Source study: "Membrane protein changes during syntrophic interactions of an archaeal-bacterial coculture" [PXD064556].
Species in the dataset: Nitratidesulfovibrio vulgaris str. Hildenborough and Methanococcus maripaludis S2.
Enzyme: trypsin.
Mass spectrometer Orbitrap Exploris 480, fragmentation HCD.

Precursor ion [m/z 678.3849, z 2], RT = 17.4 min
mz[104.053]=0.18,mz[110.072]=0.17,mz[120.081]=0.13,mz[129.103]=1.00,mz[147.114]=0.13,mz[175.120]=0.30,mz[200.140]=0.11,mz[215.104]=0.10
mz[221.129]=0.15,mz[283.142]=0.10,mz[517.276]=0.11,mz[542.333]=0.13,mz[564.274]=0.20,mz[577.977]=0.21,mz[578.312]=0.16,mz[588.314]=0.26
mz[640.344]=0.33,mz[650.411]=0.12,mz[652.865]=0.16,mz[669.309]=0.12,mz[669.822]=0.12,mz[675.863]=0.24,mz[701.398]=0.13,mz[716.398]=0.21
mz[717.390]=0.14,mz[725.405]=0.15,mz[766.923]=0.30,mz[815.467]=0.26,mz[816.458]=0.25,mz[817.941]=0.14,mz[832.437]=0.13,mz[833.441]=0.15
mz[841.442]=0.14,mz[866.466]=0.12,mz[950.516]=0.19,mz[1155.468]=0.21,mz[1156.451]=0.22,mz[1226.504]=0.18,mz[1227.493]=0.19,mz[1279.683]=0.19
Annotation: y1 +K at 147.114 | y5 at 542.333 | b2 +KA at 200.140 | y1-H2O at 129.103
Putative peptide: KAEGIESVPANLK (fairly high, 90%)
Calculated mass: 1354.7456 Da
Mass error: +7.1 ppm
Explained intensity: 18%
Bond coverage: 3 of 12
Source protein: Glutamine synthetase (glnA, O59648)
Taxon: Methanococcus maripaludis
Measured neutral mass: 1354.755 Da
Residues the ladder does not order: K1-A2, E3-V8, P9-L12